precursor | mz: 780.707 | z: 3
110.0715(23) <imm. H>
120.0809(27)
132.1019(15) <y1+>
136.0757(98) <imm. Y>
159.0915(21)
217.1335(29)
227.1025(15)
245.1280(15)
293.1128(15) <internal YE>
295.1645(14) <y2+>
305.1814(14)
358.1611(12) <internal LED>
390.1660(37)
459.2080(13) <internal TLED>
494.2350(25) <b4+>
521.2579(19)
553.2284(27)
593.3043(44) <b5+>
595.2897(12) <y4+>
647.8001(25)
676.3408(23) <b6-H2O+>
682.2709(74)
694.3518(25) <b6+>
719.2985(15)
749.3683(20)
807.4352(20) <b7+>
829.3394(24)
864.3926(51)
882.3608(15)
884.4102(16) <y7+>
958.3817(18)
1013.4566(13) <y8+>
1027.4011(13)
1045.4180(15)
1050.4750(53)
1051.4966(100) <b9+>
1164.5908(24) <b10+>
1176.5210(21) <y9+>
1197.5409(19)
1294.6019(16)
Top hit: HENIVTLEDIYESTTHYYL (confidence 0.99)
Mods: none; Bonds covered: 11 of 18; Protein: Calcium/calmodulin-dependent protein kinase type 1G (CAMK1G, Q96NX5); Position in protein: 77-95; Organism: Homo sapiens; Residues whose order the peaks leave open: H1-I4, E8-D9, S13-T15, H16-Y17

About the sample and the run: Species: Homo sapiens. Fragmented using HCD.